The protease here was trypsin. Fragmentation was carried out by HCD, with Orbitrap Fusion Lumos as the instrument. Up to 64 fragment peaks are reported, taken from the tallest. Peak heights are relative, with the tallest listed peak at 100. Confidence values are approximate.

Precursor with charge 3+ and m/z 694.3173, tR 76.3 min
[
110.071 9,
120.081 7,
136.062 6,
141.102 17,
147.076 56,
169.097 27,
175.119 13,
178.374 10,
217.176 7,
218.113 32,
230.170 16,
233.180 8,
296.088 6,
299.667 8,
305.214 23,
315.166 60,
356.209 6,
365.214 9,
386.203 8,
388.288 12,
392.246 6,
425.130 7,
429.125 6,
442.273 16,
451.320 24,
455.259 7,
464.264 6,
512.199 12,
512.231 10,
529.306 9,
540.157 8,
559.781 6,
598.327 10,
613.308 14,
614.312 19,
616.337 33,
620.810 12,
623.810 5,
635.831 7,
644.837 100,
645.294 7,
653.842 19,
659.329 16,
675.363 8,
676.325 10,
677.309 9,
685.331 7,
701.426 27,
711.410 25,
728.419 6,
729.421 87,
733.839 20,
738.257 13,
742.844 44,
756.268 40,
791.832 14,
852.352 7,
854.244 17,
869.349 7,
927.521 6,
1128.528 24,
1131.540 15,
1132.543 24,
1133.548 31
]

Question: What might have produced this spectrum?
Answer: [TMTpro]-HSSLPTES[Phospho]DEDIAPAQ
Estimated confidence: 95%

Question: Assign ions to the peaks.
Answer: 147.076 = y1, 218.113 = y2, 315.166 = y3, 386.203 = y4, 614.312 = y6, 442.273 = b1, 529.306 = b2, 616.337 = b3, 729.421 = b4, 365.214 = b4^2, 927.521 = b6, 464.264 = b6^2, 791.832 = b11^2, 598.327 = b3-18, 299.667 = b3-18^2, 711.410 = b4-18, 356.209 = b4-18^2, 455.259 = b6-18^2, 620.810 = b9-98^2, 685.331 = b10-98^2, 742.844 = b11-98^2, 701.426 = a4, 141.102 = internal AP-28, 169.097 = internal AP, 110.071 = Imm-H, 305.214 = intact tag

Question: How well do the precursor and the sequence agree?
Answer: Error -1.0 ppm vs. calculated m/z 694.3180.